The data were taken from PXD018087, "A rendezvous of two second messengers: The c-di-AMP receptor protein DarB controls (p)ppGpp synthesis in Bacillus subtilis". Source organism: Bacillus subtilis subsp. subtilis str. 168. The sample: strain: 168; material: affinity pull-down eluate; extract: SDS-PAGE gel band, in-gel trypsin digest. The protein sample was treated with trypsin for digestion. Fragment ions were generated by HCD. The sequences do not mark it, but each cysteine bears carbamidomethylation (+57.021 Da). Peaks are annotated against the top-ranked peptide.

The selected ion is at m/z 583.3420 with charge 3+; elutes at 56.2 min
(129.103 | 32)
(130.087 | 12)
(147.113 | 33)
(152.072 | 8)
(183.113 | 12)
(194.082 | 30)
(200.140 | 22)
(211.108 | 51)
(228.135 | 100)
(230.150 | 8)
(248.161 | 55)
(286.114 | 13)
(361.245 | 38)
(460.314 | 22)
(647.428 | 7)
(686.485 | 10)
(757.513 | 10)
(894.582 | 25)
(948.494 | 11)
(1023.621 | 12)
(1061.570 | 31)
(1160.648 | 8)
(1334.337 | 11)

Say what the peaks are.
  147.113 y1
  248.161 y2
  361.245 y3
  460.314 y4
  686.485 y6
  757.513 y7
  894.582 y8
  1023.621 y9
  228.135 b2
  129.103 y1-H2O
  130.087 y1-NH3
  230.150 y2-H2O
  211.108 b2-NH3
  200.140 a2
  286.114 int. GNN

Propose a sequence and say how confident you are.
VQVGNNLEHALLVLTK
Est. probability: 99%

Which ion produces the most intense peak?
The m/z 228.135 peak is b2, meaning the first 2 residues (VQ), charge 1+.

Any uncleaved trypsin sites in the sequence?
No.